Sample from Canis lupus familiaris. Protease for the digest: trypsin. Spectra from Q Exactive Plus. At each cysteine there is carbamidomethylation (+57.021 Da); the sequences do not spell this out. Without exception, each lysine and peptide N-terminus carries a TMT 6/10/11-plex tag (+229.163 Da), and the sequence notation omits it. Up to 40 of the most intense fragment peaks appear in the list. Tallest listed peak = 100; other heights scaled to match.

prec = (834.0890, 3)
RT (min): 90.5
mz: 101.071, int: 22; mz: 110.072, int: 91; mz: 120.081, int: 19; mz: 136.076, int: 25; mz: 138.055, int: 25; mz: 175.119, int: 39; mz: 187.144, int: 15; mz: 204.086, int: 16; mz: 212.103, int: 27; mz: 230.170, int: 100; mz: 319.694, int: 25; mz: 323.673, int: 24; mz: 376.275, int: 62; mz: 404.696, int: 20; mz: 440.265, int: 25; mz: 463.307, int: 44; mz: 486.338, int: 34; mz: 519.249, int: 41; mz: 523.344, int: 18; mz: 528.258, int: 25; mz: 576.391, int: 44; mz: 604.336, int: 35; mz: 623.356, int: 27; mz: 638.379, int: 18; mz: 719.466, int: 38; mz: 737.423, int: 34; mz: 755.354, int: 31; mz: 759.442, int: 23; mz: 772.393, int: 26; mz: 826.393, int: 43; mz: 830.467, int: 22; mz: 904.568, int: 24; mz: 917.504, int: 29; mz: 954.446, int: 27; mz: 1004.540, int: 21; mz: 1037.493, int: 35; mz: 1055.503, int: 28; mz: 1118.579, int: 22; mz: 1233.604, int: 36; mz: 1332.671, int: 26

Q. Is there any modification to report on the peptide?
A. The answer is no.

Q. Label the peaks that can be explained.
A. 175.119 [y_1 +R]; 486.338 [y_4 +LVV]; 759.442 [y_7 +SAD]; 830.467 [y_8 +A]; 917.504 [y_9 +S]; 1004.540 [y_10 +S]; 1118.579 [y_11 +N]; 1233.604 [y_12 +D]; 1332.671 [y_13 +V]; 755.354 [b_4]; 826.393 [b_5 +A]; 954.446 [b_6 +Q]; 1055.503 [b_7 +T]; 1037.493 [b_7-H2O]; 101.071 [imm(Q)]; 136.076 [imm(Y)]; 230.170 [tag ion]

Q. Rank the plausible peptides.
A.
  YTCTAQTIVDNSSASADLVVR | almost certain, 99%